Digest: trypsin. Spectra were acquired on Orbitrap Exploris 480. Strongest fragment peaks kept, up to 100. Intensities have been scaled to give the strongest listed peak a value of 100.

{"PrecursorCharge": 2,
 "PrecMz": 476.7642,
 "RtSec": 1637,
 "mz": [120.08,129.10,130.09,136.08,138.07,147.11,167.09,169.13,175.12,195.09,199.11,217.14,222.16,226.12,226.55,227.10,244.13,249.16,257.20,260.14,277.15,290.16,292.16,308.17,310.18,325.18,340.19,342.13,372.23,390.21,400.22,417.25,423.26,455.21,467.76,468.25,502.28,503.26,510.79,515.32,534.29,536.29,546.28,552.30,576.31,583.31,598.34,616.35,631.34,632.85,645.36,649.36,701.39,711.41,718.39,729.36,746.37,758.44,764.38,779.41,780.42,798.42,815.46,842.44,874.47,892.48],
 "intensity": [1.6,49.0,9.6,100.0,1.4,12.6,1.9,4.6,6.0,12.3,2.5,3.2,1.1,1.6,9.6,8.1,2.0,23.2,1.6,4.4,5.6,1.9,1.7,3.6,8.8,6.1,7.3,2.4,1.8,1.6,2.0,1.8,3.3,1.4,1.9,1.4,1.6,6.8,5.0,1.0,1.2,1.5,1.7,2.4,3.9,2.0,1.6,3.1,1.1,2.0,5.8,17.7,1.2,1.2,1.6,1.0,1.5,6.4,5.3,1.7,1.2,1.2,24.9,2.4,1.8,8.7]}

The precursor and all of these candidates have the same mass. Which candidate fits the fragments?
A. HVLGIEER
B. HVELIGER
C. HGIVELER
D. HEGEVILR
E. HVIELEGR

Answer: C
Count of matched b and y ions: 5 for A, 4 for B, 11 for C, 2 for D and 2 for E.

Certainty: 99%
Marked peaks: {"a2": 167.09, "y1": 175.12, "b2": 195.09, "b3-18": 290.16, "b3": 308.17, "b6(2+)": 325.18, "y3-17": 400.22, "y3": 417.25, "prec-18(2+)": 467.76, "prec-17(2+)": 468.25, "b5": 536.29, "y4": 546.28, "y5": 645.36, "b6": 649.36, "y6": 758.44, "y7-17": 798.42, "y7": 815.46}
Apparently also in the isolation window: YLMKKDPELYK [z=3] - y1 147.11, b2 277.15, y2 310.18, y3 423.26, y4 552.30, y6 764.38, b6 779.41, y7 892.48